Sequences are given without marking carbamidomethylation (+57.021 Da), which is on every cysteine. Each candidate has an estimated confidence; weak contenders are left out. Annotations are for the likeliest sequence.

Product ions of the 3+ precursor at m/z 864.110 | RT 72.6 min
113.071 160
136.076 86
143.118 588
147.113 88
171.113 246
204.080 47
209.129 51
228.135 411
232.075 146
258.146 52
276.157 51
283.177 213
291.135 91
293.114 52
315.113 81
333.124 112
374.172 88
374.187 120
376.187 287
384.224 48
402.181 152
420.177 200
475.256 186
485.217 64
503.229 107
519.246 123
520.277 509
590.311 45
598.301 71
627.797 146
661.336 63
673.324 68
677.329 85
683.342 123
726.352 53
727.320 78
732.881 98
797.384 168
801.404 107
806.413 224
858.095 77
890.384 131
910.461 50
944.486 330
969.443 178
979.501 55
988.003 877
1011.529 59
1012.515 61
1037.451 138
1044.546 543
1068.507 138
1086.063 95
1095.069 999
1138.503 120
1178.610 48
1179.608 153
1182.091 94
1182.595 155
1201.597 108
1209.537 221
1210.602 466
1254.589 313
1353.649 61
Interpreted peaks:
147.11	y1 +K
276.16	y2 +E
520.28	y4 +PF
683.34	y5 +Y
797.38	y6 +N
910.46	y7 +I
1179.61	y10 +PAT
590.31	y10²⁺
732.88	y12²⁺ +RE
806.41	y13²⁺ +F
944.49	y15²⁺ +YL
988.00	y16²⁺ +S
1044.55	y17²⁺ +L
1095.07	y18²⁺ +T
402.18	b4
503.23	b5 +T
979.50	b9
258.15	y2-H2O
1086.06	y18-H2O²⁺
485.22	b5-H2O
598.30	b6-H2O
374.19	a4
143.12	int. LG-CO
171.11	int. LG
228.14	int. IN
374.17	int. PFE
136.08	Y immonium
Assignment: [Carbamyl]-GLGMTLSYLFREPATINYPFEK, confident
Mods: carbamylation on the N-terminus; Elemental formula: C120H180N28O34S; Cleavages seen: 13 of 21; Protein: NADH dehydrogenase [ubiquinone] iron-sulfur protein 8, mitochondrial (NDUFS8, O00217); Protein positions: 67-88; Protein's organism: Homo sapiens; Observed mass: 2589.308 Da

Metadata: The sample was sourced from Homo sapiens. Conditions of this sample: clinical group: histologically normal; time: adult; material: heart; extract: SDS-PAGE gel protein fractionation; method: gel fractionation, LTQ Orbitrap Velos; fraction: 18. The enzyme used for digestion was trypsin. Note that fragmentation was by HCD.